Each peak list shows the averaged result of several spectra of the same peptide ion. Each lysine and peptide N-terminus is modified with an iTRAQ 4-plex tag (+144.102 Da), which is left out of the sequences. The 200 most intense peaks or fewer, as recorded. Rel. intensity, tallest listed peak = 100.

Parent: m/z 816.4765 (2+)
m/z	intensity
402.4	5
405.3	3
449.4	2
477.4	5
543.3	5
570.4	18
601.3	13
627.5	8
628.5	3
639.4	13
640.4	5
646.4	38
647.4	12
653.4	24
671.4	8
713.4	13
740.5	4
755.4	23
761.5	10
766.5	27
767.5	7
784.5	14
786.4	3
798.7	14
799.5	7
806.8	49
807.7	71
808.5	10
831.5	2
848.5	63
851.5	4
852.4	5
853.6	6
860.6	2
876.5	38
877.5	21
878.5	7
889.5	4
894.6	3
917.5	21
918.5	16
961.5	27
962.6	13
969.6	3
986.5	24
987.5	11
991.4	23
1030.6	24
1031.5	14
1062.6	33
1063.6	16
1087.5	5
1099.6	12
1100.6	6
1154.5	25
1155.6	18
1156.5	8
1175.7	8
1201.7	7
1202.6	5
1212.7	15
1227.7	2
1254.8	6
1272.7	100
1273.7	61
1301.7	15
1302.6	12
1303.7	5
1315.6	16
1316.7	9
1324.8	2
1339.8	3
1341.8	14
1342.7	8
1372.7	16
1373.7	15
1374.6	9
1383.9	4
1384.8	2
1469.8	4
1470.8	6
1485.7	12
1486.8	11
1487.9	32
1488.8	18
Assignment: SQPLTISDLIEK (0.99)
Modified residues: only the fixed ones; Chemical formula: C67[13C]6H126N16[15N]2O23; Explained intensity: 52%; From protein: Protein PLASTID TRANSCRIPTIONALLY ACTIVE 16, chloroplastic (PTAC16, Q9STF2); Location: 237-248; Order not shown by the fragments: S1-Q2
Peaks accounted for: 402.4 (y2-18), 570.4 (b4), 646.4 (y4), 647.4 (y4 iso1), 653.4 (b5-18), 671.4 (b5), 761.5 (y5), 766.5 (b6-18), 784.5 (b6), 807.7 (prec-18(2+)), 831.5 (y6-17), 848.5 (y6), 853.6 (b7-18), 961.5 (y7), 962.6 (y7 iso1), 969.6 (b8-17), 986.5 (b8), 987.5 (b8 iso1), 1062.6 (y8), 1063.6 (y8 iso1), 1099.6 (b9), 1100.6 (b9 iso1), 1175.7 (y9), 1212.7 (b10), 1254.8 (y10-18), 1272.7 (y10), 1273.7 (y10 iso1), 1324.8 (b11-17), 1341.8 (b11), 1342.7 (b11 iso1), 1383.9 (y11-17), 1384.8 (y11-17 iso1)

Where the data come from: Origin (species): Arabidopsis thaliana. Fragmentation was done with CID. Fragments were measured at unit resolution, so match them within 0.5 m/z.